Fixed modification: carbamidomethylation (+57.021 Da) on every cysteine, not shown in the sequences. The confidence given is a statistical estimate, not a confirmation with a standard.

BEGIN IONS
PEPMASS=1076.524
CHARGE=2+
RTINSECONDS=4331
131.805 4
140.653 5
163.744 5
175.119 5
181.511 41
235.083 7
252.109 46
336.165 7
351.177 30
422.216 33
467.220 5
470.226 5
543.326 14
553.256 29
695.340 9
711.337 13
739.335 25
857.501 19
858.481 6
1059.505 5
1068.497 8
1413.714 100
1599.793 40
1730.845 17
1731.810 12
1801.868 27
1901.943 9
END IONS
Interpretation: NHVAMWPEQSDKWPTAVR
Assignment confidence: 90%
Modified residues: none
Elemental formula: C96H142N28O27S
Calculated monoisotopic mass: 2151.0320 Da
Bond coverage: 8 of 17
Observed mass: 2151.033 Da
Order not fixed by the main ion series: N1-H2, P7-D11, K12-W13, P14-V17
Annotation: y1 (175.119), y5 (543.326), y7 (857.501), y12 (1413.714), y13 (1599.793), y14 (1730.845), y15 (1801.868), b2 (252.109), b3 (351.177), b4 (422.216), b5 (553.256), b6 (739.335), b2-NH3 (235.083), a6 (711.337)

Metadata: Sample organism: Homo sapiens. Sample details: strain: HEK293T; material: cells; genotype: overexpression of FLAG-tagged LARS; extract: anti-FLAG affinity purification, in-gel digest of LARS band. The peptides result from digestion with trypsin. Spectra from Orbitrap Eclipse.